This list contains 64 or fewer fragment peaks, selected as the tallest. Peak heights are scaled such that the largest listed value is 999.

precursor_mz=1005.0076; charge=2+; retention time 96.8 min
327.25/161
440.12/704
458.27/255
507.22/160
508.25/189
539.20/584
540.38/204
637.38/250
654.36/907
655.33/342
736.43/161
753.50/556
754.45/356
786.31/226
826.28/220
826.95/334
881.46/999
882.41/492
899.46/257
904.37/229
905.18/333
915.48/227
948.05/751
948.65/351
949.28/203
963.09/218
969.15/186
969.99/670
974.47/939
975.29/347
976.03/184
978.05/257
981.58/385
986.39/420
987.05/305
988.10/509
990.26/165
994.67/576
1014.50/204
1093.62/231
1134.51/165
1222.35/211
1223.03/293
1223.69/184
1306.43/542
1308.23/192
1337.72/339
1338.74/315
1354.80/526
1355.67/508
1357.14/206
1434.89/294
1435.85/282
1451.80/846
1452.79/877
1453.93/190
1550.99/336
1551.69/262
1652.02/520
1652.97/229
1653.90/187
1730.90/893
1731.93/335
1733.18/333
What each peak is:
* 507.22 = y(4)+
* 654.36 = y(5)+
* 753.50 = y(6)+
* 881.46 = y(7)+
* 994.67 = y(8)+
* 1093.62 = y(9)+
* 1337.72 = y(11)+
* 1451.80 = y(12)+
* 1550.99 = y(13)+
* 1652.02 = y(14)+
* 948.05 = y(17)++
* 637.38 = y(5)-NH3+
* 736.43 = y(6)-NH3+
* 1434.89 = y(12)-NH3+
* 899.46 = b(9)-NH3+
* 655.33 = y(5)+ 13C
* 882.41 = y(7)+ 13C
* 1338.74 = y(11)+ 13C
* 1435.85 = y(12)-NH3+ 13C
* 1452.79 = y(12)+ 13C
* 1652.97 = y(14)+ 13C
Putative peptide: [+43.0058]-ASGVTVNDEVIKVFNDMK (more likely than not)
Precursor neutral mass: 2008.001 Da

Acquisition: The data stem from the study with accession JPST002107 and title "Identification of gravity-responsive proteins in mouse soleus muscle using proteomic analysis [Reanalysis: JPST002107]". Biological source: Mus musculus. Proteolysis: trypsin. Tandem mass spectra were obtained on LTQ Orbitrap Elite by means of CID fragmentation. Fragment tolerance: 0.5 m/z.